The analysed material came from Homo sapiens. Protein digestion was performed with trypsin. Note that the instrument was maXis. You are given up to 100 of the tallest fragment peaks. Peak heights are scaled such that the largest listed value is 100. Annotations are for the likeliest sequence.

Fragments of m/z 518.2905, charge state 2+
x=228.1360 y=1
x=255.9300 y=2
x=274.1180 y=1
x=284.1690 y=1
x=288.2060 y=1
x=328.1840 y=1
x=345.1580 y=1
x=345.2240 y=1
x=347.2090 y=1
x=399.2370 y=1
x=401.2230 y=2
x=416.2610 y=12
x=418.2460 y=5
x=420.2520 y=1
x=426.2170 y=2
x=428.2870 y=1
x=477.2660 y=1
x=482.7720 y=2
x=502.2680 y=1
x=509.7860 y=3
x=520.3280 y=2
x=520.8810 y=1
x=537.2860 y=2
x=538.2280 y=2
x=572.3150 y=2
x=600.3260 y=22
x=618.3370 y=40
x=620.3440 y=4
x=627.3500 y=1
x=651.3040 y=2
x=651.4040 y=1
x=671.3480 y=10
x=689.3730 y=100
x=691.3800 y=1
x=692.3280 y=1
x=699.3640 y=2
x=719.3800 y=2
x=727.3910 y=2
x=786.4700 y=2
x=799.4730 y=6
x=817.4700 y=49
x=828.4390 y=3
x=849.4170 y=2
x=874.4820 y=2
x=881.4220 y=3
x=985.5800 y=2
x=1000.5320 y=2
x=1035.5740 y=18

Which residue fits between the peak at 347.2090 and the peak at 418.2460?
A difference of 71.0370 is observed; it matches alanine (A), residue mass 71.0371.

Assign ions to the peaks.
689.3730  y6
817.4700  y7
618.3370  y5
1035.5740  parent
416.2610  y4
418.2460  b4
482.7720  y8^2+
401.2230  b4-17
347.2090  b3
399.2370  y4-17
345.2240  y3
345.1580  int AW(ox)A
274.1180  int AW(ox)

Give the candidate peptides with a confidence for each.
AFKAW(ox)AVAR
Est. probability: 0.90

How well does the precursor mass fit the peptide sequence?
By calculation the m/z is 518.2904, which means an error of +0.3 ppm.

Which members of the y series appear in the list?
y3, y4, y5, y6, y7 and y8.

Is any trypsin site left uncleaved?
missed=1; after K3.